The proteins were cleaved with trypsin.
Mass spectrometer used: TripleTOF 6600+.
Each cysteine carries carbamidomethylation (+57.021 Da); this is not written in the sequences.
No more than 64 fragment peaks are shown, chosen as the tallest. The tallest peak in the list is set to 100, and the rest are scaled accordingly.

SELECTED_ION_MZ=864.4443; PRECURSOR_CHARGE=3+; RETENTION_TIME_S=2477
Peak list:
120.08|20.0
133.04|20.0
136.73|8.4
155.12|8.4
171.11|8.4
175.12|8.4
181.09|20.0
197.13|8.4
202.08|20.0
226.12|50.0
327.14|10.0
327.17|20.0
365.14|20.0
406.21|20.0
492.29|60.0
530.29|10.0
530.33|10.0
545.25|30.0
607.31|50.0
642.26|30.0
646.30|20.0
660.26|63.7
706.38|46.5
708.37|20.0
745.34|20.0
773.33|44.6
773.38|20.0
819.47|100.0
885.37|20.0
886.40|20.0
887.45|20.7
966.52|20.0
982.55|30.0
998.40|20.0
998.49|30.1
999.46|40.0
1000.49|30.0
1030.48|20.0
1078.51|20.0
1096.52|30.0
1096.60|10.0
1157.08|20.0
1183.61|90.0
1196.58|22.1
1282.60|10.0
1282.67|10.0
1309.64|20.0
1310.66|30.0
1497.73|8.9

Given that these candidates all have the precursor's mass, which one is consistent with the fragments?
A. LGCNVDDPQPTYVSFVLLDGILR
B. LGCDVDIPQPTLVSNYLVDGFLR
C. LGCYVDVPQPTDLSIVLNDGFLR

Final answer: B, LGCDVDIPQPTLVSNYLVDGFLR. Series b and y, matched ions: 1 for A, 13 for B and 2 for C.

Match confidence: high, 99%
Annotation: {"y4": 492.29, "y6": 706.38, "y7": 819.47, "y8": 982.55, "y9": 1096.60, "y10": 1183.61, "y11": 1282.67, "y17^2": 966.52, "b2": 171.11, "b5": 545.25, "b6": 660.26, "b11": 1196.58, "b12": 1309.64, "b6-H2O": 642.26, "internal PQ": 226.12, "immonium F": 120.08, "immonium C(cam)": 133.04}